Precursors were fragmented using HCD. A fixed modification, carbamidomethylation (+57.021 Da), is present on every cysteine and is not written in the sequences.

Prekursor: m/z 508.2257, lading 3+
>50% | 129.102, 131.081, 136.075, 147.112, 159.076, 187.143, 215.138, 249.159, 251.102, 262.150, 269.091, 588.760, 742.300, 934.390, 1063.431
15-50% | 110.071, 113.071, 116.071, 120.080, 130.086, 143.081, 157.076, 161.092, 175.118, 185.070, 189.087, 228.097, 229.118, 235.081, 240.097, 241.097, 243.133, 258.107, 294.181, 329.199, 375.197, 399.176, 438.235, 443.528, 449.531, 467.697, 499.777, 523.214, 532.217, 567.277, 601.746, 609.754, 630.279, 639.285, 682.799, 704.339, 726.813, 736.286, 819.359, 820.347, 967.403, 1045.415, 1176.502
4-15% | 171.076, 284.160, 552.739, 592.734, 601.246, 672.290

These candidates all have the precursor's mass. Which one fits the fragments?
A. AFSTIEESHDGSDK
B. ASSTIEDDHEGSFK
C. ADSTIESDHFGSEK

Choose B, ASSTIEDDHEGSFK. The matched b and y ions number 1 for A, 15 for B and 4 for C.

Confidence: very strong, 99%
Annotated peaks: 110.071 -> imm H; 120.080 -> imm F; 129.102 -> y1-H2O; 130.086 -> y1-NH3; 131.081 -> a2; 147.112 -> y1; 159.076 -> b2; 161.092 -> int. ST-CO; 171.076 -> int. ST-H2O; 187.143 -> int. TI-CO; 189.087 -> int. ST; 215.138 -> int. TI; 228.097 -> b3-H2O; 243.133 -> int. IE; 294.181 -> y2; 438.235 -> y4; 467.697 -> y8++; 523.214 -> y9-H2O++; 532.217 -> y9++; 567.277 -> y5; 588.760 -> y10++; 630.279 -> y11-H2O++; 639.285 -> y11++; 682.799 -> y12++; 704.339 -> y6; 819.359 -> y7; 934.390 -> y8; 1045.415 -> y9-H2O; 1063.431 -> y9; 1176.502 -> y10